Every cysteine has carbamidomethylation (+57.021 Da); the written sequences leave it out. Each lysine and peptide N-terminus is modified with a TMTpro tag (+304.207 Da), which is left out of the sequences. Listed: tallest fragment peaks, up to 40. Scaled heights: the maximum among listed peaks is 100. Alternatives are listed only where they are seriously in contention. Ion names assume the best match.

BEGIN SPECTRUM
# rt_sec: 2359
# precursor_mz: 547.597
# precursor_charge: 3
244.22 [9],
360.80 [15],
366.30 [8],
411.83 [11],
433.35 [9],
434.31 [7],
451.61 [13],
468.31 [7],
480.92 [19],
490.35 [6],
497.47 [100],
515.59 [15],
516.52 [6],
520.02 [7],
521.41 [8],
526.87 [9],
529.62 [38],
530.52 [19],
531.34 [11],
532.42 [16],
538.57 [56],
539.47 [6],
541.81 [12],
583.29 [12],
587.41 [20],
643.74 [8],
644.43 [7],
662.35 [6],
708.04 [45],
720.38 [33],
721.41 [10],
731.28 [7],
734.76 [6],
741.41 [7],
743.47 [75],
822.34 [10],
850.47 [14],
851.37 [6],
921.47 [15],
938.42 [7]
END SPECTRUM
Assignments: 743.47 [b10++], 708.04 [b9++], 529.62 [b6++], 720.38 [y6+], 587.41 [b7++], 921.47 [b5+], 360.80 [y6++], 541.81 [parent-H2O+++], 583.29 [y5+], 411.83 [b4++], 822.34 [b4+], 721.41 [y6+ 13C], 433.35 [b1+], 643.74 [b8++], 468.31 [y4+], 490.35 [y8++], 662.35 [b3+]
Call: QDNCVHDLQAH, probability 0.99
PTMs: only the fixed ones | Formula: C61[13C]7H106N20[15N]2O23S | Explained intensity: 48% | Cleavages seen: 9 of 10 | Protein match: F-box-like/WD repeat-containing protein TBL1XR1 (TBL1XR1, Q9BZK7) | Organism: Homo sapiens | Order not fixed by the main ion series: D2-N3

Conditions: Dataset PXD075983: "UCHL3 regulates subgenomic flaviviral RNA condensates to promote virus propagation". The biological source of the sample is Homo sapiens. Recorded for this sample: strain: HEK293; material: streptavidin pulldown of cell lysate; extract: biotinylated proteins (BASU proximity labelling, streptavidin enrichment); mixed conditions: ZIKV sfRNA-BoxB or control RNA motif, Zika virus or mock infection. Protein digestion was performed with trypsin. How were the spectra acquired? On Q Exactive HF, using CID. Fragment m/z values are accurate only to about 0.5.